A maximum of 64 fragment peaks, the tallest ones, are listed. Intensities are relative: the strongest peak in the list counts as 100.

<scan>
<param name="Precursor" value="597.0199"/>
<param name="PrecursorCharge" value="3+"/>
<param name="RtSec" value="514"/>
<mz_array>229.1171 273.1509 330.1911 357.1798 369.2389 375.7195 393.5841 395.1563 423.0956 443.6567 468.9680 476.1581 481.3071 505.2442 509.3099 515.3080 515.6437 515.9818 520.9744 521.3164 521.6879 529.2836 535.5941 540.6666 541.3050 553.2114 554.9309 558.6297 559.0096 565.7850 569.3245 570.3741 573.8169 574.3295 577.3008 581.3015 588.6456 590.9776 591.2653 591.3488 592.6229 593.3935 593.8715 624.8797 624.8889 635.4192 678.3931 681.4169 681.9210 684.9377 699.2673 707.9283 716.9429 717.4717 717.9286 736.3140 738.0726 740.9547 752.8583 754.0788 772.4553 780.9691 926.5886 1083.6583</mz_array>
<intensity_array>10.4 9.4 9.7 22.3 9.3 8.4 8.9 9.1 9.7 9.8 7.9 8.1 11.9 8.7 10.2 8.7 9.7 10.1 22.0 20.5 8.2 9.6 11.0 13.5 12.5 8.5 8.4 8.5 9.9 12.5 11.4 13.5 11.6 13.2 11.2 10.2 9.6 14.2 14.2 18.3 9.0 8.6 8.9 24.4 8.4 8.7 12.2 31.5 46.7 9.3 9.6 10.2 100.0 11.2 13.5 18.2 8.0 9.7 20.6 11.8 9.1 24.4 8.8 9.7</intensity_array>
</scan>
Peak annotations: y13²⁺ (716.9429), y12²⁺ 13C (681.9210), y12²⁺ (681.4169), y11²⁺ (624.8797), y14²⁺ (780.9691), b3 (357.1798), parent-NH3³⁺ (591.3488), b5 (541.3050), y5 (678.3931), b2 (229.1171), b6-NH3 (581.3015), y13-H2O²⁺ (707.9283), y13-CH4SO²⁺ (684.9377), y14-NH3²⁺ (772.4553)
Suggested sequence: DLQALGSKVKAQKKKM[Oxidation]
Conf.: 90%
Modifications: oxidation on M16 | Error: +4.9 ppm | Matched intensity: 38% | Bond coverage: 5 of 15 | Protein: All-trans-retinol 13,14-reductase (Retsat, Q64FW2) | Position in protein: 594-609 | Taxon: Mus musculus | Observed mass: 1788.038 Da | Residues whose order the peaks leave open: D1-L2, G6-A11, Q12-M16

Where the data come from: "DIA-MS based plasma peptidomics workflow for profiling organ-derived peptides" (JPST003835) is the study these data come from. Sample origin: Mus musculus. Conditions of this sample: material: liver; extract: endogenous peptide extract. Protease digestion: not performed. Which instrument? timsTOF HT.